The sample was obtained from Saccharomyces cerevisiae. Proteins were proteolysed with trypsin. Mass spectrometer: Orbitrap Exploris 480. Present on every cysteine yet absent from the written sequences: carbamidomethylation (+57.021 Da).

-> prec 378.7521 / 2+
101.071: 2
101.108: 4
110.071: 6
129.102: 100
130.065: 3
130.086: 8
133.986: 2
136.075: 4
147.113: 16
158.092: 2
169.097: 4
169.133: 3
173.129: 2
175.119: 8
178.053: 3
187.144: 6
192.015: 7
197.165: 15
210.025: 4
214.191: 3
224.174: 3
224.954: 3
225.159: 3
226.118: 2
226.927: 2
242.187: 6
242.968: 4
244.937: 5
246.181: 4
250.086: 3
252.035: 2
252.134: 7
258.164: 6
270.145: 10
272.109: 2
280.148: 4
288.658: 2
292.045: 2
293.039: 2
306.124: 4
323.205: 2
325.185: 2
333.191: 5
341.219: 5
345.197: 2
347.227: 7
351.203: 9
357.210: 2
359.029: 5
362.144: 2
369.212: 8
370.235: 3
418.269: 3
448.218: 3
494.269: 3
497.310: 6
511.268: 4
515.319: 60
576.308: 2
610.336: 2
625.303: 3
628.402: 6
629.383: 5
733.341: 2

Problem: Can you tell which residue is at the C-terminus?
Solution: Lysine (K)

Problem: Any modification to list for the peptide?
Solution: None.

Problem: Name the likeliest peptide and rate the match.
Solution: KIPATVK, 99%

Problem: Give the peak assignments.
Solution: {"y1": 147.113, "y2": 246.181, "y3": 347.227, "y4": 418.269, "y5": 515.319, "y5 2+": 258.164, "y6": 628.402, "b2": 242.187, "y1-H2O": 129.102, "y1-NH3": 130.086, "y5-H2O": 497.310, "b2-H2O": 224.174, "b2-NH3": 225.159, "a1": 101.108, "a2": 214.191, "precursor-NH3 2+": 370.235, "int(PAT-H2O)": 252.134, "int(PAT)": 270.145, "int(PATV)": 369.212}

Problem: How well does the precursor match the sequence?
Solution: Taking 378.7525 as the calculated m/z, the error equals -1.2 ppm.

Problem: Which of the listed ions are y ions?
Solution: y1, y2, y3, y4, y5 and y6.